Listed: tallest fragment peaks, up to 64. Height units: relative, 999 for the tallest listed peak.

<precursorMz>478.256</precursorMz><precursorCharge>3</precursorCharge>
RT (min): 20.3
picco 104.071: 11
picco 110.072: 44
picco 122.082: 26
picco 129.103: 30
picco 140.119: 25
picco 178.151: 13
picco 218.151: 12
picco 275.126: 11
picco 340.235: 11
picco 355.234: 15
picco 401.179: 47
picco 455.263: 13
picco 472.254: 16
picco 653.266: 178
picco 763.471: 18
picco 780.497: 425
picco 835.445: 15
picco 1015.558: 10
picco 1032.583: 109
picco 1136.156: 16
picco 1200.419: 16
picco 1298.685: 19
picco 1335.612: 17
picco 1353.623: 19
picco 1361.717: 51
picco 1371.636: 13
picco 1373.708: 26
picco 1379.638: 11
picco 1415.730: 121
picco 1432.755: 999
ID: REDHDKRRHLA
Reliability: 60%
Runners-up: none
Precursor neutral mass: 1431.746 Da
Peak annotations:
p	1432.755
y6	780.497
b5	653.266
y8	1032.583
b3	401.179
immonium H	110.072
y6-NH3	763.471
p-H2O³⁺	472.254
y8-NH3	1015.558

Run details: The biological material was derived from Homo sapiens. Immunopeptidomics of HLA class I peptides from HCT116 colon cancer cells treated with the PRMT5 inhibitor T1-44 or DMSO vehicle. The aim is to find retained-intron-derived peptides presented on MHC class I after PRMT5 inhibition. Conditions of this sample: strain: HCT116; material: colon cancer cells. Which protease was used? None; the peptides were measured undigested. Measurements were performed with Orbitrap Fusion Lumos as the instrument.